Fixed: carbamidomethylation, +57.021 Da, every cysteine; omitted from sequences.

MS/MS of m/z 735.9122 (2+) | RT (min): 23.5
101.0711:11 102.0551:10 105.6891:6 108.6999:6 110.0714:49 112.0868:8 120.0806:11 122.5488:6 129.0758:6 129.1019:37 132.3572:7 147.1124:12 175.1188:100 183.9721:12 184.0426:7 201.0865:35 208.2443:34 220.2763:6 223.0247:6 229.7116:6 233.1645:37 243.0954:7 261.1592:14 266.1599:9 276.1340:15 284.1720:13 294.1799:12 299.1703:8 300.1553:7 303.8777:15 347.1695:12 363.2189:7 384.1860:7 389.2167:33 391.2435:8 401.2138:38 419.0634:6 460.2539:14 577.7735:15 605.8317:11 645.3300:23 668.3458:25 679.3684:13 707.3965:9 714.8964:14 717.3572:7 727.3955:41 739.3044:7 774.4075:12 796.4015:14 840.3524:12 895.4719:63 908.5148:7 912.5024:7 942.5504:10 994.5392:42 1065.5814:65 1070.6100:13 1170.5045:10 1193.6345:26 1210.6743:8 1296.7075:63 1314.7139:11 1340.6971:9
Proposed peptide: IFQAVVQRQPER
Confidence: 0.99
Mods: none; Theoretical neutral mass: 1469.8103 Da; Explained intensity: 62%; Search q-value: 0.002; Protein match: Long-chain fatty acid transport protein 1 (SLC27A1, Q6PCB7); Precursor neutral mass: 1469.810 Da; Order not fixed by the main ion series: V6-R8, P10-E11
Annotation: y1 at 175.1188 | y3 at 401.2138 | y7 at 912.5024 | y10 at 1210.6743 | y10++ at 605.8317 | y11++ at 679.3684 | b2 at 261.1592 | b3 at 389.2167 | b4 at 460.2539 | b8 at 942.5504 | b9 at 1070.6100 | b11 at 1296.7075 | y3-NH3 at 384.1860 | y5-NH3 at 668.3458 | y6-NH3 at 796.4015 | y7-NH3 at 895.4719 | y8-NH3 at 994.5392 | y9-NH3 at 1065.5814 | y10-NH3 at 1193.6345 | y11-NH3 at 1340.6971 | a2 at 233.1645 | precursor-NH3++ at 727.3955 | internal-FQ at 276.1340 | internal-QAV at 299.1703 | internal-FQA at 347.1695 | imm Q at 101.0711 | imm E at 102.0551 | imm R-NH3 at 112.0868 | imm F at 120.0806

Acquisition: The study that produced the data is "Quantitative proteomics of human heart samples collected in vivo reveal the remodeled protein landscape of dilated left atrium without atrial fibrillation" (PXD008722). The analysed material came from Homo sapiens. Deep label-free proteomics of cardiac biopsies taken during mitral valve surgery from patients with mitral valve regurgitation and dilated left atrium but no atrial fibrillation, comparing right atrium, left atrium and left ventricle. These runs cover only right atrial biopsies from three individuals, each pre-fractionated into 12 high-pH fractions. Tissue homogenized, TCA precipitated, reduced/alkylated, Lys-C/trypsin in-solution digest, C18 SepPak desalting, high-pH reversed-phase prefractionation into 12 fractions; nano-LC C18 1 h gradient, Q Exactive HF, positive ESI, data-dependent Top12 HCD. Conditions of this sample: material: right atrium biopsy; clinical group: mitral valve regurgitation; fraction: 5. Digestion enzyme: trypsin. Fragmentation technique: HCD.